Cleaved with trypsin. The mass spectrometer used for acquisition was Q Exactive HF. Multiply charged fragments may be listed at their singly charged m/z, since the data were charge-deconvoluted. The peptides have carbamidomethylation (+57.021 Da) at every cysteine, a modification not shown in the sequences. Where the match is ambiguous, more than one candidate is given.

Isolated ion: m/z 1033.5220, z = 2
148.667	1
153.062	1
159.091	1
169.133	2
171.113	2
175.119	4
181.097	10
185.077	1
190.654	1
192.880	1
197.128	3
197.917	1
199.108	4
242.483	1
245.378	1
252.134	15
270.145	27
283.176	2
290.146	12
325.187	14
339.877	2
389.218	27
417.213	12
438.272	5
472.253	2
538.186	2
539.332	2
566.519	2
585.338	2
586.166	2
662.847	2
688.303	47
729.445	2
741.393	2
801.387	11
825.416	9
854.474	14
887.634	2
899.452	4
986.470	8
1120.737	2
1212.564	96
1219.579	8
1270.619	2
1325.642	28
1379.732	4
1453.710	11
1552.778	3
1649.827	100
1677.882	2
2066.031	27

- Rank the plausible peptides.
  PTAFPVQLPENALPWDDR (99%)

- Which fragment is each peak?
  159.091 Imm-W, 169.133 internal-PV-CO, 171.113 a2, 175.119 y1, 181.097 b2-H2O, 197.128 internal-PV, 199.108 b2, 252.134 b3-H2O, 270.145 b3, 290.146 y2, 325.187 internal-PVQ, 389.218 a4, 417.213 b4, 438.272 internal-PVQL, 472.253 internal-FPVQ, 688.303 y5, 741.393 b7, 801.387 y6, 825.416 y14++, 854.474 b8, 986.470 y8, 1212.564 y10, 1325.642 y11, 1453.710 y12, 1552.778 y13, 1649.827 y14, 2066.031 precursor

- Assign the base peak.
  The annotation at m/z 1649.827 is y14, which stands for the last 14 residues (PVQLPENALPWDDR), charge 1+.

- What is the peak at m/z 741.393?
  The annotation at m/z 741.393 is b7, which stands for the first 7 residues (PTAFPVQ), charge 1+.